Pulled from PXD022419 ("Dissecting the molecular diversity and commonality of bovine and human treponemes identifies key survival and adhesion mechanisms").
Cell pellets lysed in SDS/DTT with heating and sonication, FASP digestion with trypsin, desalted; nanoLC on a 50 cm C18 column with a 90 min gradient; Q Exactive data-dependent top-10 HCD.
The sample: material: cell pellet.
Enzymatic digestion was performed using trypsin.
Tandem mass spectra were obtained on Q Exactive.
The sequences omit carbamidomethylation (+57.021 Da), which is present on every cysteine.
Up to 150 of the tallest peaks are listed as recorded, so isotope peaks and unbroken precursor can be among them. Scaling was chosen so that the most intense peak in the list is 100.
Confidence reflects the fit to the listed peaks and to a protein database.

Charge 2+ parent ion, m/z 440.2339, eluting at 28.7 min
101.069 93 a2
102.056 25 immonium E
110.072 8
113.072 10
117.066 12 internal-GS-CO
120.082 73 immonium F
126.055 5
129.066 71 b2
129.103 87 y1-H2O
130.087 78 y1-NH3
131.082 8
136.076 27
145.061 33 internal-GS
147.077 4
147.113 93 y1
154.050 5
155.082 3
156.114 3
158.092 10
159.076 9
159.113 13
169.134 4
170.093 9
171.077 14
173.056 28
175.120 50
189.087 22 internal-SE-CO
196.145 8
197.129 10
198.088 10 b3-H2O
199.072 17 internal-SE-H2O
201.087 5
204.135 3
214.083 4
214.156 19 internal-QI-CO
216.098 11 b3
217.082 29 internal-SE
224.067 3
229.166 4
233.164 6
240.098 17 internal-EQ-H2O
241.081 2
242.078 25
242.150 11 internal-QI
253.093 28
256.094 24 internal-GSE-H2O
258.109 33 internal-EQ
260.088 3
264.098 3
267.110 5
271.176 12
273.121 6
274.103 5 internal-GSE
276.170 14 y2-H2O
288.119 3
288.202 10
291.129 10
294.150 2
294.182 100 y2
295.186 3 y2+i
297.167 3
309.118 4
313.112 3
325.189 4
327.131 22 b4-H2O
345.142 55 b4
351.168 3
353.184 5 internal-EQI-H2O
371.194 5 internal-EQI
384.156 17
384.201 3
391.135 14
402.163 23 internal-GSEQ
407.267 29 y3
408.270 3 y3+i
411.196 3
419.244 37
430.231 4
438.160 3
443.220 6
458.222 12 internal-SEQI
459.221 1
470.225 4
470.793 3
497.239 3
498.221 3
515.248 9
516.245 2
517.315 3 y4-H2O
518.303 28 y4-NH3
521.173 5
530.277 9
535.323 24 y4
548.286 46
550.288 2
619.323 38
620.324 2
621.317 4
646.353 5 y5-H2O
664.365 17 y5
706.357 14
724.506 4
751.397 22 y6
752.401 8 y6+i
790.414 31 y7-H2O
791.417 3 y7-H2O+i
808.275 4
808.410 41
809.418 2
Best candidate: AGSEQIFK
Conf.: secure, 99%
Other contenders: -
Modifications: none; Chemical formula: C39H62N10O13; Theoretical neutral mass: 878.4498 Da; Mass error: +3.9 ppm; Intensity explained: 64%; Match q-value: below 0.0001; Residues the ladder does not order: A1-G2
Likely co-fragmented peptide: DGSAEMLR, 2+, precursor 439.71. Ions: 173.056 b2, 175.120 y1, 260.088 b3, 288.202 y2, 419.244 y3, 548.286 y4, 619.323 y5, 706.357 y6